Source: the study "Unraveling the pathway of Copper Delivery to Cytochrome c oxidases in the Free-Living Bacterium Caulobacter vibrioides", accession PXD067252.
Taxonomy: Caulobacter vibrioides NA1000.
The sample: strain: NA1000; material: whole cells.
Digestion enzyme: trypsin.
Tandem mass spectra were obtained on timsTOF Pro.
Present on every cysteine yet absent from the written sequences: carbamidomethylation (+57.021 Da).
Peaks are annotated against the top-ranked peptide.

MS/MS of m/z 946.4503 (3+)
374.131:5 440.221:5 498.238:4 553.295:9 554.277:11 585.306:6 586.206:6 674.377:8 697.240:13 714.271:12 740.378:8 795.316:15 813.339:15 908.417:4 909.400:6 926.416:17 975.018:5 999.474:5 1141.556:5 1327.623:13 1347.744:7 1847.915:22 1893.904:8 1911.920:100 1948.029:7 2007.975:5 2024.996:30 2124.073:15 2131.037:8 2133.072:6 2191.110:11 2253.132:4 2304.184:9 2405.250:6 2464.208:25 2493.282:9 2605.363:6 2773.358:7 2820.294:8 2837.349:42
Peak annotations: y19 1911.920 | prec 2837.349 | y20 2024.996 | y24 2464.208 | y19-CH4SO 1847.915 | b9 926.416 | b8 813.339 | b8-H2O 795.316 | y21 2124.073 | y13 1327.623 | b7-NH3 697.240 | b7 714.271 | y5 554.277 | internal-PDQVI 553.295 | y19-H2O 1893.904 | y7 740.378 | b9-NH3 909.400 | b6 586.206 | internal-PGLM[+15.9949]AV 585.306 | y11 1141.556 | y9 999.474 | b4 374.131 | y20-NH3 2007.975 | b9-H2O 908.417
Candidate peptides:
* SGDNPDQVIPGLM[+15.9949]AVGEAACVSVHGANR [probable]
Modifications: oxidation on M13
Chemical formula: C116H189N37O42S2
Precursor mass error: +2.1 ppm
Matched intensity: 78%
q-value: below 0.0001
Protein match: Succinate dehydrogenase flavoprotein subunit (CCNA_03642, A0A0H3CCQ9)
Residues the ladder does not order: S1-N4, P5-D6, P10-V15, G16-E17, C20-V21, S22-V23, H24-R28
Probable co-eluting peptide: TMLSTLNETGEVVDPHTAVGLAAAQGVR/3 at m/z 946.49, with y14 1347.744 | y20 1948.029 | y22 2191.110 | y23 2304.184 | y24 2405.250 | y26 2605.363